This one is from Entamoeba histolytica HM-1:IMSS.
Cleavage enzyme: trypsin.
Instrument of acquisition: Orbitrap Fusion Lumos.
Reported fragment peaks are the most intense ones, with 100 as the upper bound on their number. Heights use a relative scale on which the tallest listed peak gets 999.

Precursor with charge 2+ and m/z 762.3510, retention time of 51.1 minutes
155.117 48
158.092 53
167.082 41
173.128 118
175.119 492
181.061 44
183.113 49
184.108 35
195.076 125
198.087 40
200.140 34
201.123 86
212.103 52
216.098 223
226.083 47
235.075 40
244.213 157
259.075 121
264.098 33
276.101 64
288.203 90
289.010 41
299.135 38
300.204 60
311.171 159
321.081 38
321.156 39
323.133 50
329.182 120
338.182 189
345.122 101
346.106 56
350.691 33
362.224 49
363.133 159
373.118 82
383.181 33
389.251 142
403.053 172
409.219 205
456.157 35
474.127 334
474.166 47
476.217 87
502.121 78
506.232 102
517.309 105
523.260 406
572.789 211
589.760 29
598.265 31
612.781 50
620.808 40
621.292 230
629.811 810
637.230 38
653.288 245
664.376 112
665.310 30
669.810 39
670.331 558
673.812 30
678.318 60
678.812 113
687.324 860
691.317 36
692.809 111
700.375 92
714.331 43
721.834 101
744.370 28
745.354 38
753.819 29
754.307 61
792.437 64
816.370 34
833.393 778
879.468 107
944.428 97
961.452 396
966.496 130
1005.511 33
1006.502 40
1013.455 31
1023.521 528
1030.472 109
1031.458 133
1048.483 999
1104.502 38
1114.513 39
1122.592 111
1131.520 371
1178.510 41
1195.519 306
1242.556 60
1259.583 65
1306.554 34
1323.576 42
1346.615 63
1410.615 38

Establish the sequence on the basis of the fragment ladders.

The precursor at m/z 762.3510, charge 2+, has a neutral mass of 1522.687 Da.

y series, C-terminal end first, starting from the mass of water plus a proton (19.018):
y1 175.119: +156.101 = R
y2 338.182: +163.063 = Y
y3 409.219: +71.037 = A
y4 523.260: +114.041 = N
y5 670.331: +147.071 = F
y6 833.393: +163.062 = Y
y7 961.452: +128.059 = Q
y8 1048.483: +87.031 = S
y9 1195.519: +147.036 = M(+15.99)
y10 1323.576: +128.057 = Q
y11 1410.615: +87.039 = S
End of the y ladder to MH+: 113.08 = L/I

In the b series, reading runs from the N-terminus and begins at a proton (1.007):
b2 201.123: +200.116 = possibly L/I + S, or T + V
b3 329.182: +128.059 = Q
b4 476.217: +147.035 = M(+15.99)

Matched to LSQM(+15.99)SQYFNAYR, 1522.687 Da calc. The mass differences alone cannot distinguish L from I.

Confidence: 99%
Peak identities: y1-NH3 at 158.092, a2 at 173.128, y1 at 175.119, b2-H2O at 183.113, int SQ-H2O at 198.087, b2 at 201.123, int SQ at 216.098, int M(+15.99)S at 235.075, int QM(+15.99) at 276.101, b3-H2O at 311.171, y2-NH3 at 321.156, b3 at 329.182, y2 at 338.182, int SQM(+15.99)-H2O at 345.122, int SQM(+15.99) at 363.133, y3 at 409.219, b4 at 476.217, y4-NH3 at 506.232, y4 at 523.260, y9^2+ at 598.265, y10-H2O^2+ at 653.288, y5 at 670.331, y6-NH3 at 816.370, y6 at 833.393, y7-NH3 at 944.428, y7 at 961.452, y8-H2O at 1030.472, y8-NH3 at 1031.458, y8 at 1048.483, y9-CH4SO at 1131.520, y9 at 1195.519, y10-CH4SO at 1259.583, y10-NH3 at 1306.554, y10 at 1323.576, y11-CH4SO at 1346.615, y11 at 1410.615